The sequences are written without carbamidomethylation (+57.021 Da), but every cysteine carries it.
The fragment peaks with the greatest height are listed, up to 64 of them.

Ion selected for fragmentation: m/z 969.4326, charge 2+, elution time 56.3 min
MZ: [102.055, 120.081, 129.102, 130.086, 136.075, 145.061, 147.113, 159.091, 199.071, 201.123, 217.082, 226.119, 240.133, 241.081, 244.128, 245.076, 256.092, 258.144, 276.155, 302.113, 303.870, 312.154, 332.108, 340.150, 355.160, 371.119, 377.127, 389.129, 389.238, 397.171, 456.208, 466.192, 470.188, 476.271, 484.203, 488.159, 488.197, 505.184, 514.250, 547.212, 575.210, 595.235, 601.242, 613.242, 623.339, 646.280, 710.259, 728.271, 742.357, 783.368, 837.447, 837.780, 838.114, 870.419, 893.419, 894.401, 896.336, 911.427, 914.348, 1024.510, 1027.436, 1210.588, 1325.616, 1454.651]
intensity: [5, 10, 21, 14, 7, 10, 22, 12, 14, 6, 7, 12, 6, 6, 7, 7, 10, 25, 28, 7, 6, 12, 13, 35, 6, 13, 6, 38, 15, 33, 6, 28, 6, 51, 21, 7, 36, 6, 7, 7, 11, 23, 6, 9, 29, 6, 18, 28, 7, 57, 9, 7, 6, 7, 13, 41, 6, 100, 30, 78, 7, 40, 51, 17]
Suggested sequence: [-17.0265]-QEVGSEDWIQCFSIEK 0.99
Mods: cyclisation to pyroglutamate on the N-terminus | Theoretical neutral mass: 1936.8513 Da | Intensity explained: 85% | Cleavages seen: 14 of 15 | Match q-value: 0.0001 | Protein: Obscurin-like protein 1 (OBSL1, O75147) | Residues: 556-571 | Neutral mass: 1936.851 Da
Assigned peaks:
m/z 147.113: y1
m/z 276.155: y2
m/z 389.238: y3
m/z 476.271: y4
m/z 623.339: y5
m/z 783.368: y6
m/z 911.427: y7
m/z 1024.510: y8
m/z 1210.588: y9
m/z 1325.616: y10
m/z 1454.651: y11
m/z 241.081: b2
m/z 340.150: b3
m/z 397.171: b4
m/z 484.203: b5
m/z 613.242: b6
m/z 728.271: b7
m/z 914.348: b8
m/z 1027.436: b9
m/z 129.102: y1-H2O
m/z 130.086: y1-NH3
m/z 258.144: y2-H2O
m/z 893.419: y7-H2O
m/z 894.401: y7-NH3
m/z 466.192: b5-H2O
m/z 595.235: b6-H2O
m/z 710.259: b7-H2O
m/z 896.336: b8-H2O
m/z 312.154: a3
m/z 456.208: a5
m/z 145.061: int. GS
m/z 199.071: int. SE-H2O
m/z 201.123: int. SI
m/z 217.082: int. SE
m/z 226.119: int. VGS-H2O
m/z 244.128: int. VGS
m/z 245.076: int. ED
m/z 302.113: int. DW
m/z 332.108: int. SED
m/z 389.129: int. GSED
m/z 102.055: immonium E
m/z 120.081: immonium F
m/z 159.091: immonium W

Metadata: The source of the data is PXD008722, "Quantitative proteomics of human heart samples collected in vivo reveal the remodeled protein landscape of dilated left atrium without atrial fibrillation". The sample is from Homo sapiens. Recorded for this sample: material: right atrium biopsy; clinical group: mitral valve regurgitation; fraction: 10. The proteins had been digested by trypsin. The instrument was Q Exactive, and the fragmentation method was HCD.